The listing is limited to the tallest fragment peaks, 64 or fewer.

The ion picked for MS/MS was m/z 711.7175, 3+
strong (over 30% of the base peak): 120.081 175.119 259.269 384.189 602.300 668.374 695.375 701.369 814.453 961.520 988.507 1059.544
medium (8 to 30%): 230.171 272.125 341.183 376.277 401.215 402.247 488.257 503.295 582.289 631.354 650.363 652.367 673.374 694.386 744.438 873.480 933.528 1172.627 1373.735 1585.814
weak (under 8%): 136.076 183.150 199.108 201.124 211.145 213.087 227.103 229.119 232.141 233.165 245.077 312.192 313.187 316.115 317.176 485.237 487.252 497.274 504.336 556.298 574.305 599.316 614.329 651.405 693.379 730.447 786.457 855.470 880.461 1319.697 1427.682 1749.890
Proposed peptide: [TMT6plex]-EENVLFIADEIQTGLGR, probability 99%
Modifications: a TMT 6/10/11-plex tag on the N-terminus
Molecular formula: C91[13C]4H154N23[15N]O31
Calculated mass: 2132.1316 Da
Intensity explained: 59%
Backbone bonds with an ion: 14 of 16
Taxon: Bacillus subtilis
Order not shown by the fragments: E1-E2, G14-L15
Matched peaks: 120.081 is Imm-F; 175.119 is y1; 230.171 is tag ion; 232.141 is y2; 245.077 is int DE; 316.115 is int ADE; 402.247 is y4; 488.257 is b2; 503.295 is y5; 574.305 is a3; 602.300 is b3; 614.329 is y6-NH3; 631.354 is y6; 673.374 is a4; 701.369 is b4; 744.438 is y7; 786.457 is a5; 814.453 is b5; 855.470 is y8-H2O; 873.480 is y8; 933.528 is a6; 961.520 is b6; 988.507 is y9; 1059.544 is y10; 1172.627 is y11; 1319.697 is y12

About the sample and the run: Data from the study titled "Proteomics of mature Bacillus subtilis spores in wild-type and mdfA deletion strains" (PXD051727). Source organism: Bacillus subtilis PY79. Sample details: strain: PY79; material: mature spores; extract: high pH reversed-phase peptide fraction; fraction: 2. Cleavage enzyme: trypsin. The spectra were recorded on Orbitrap Fusion.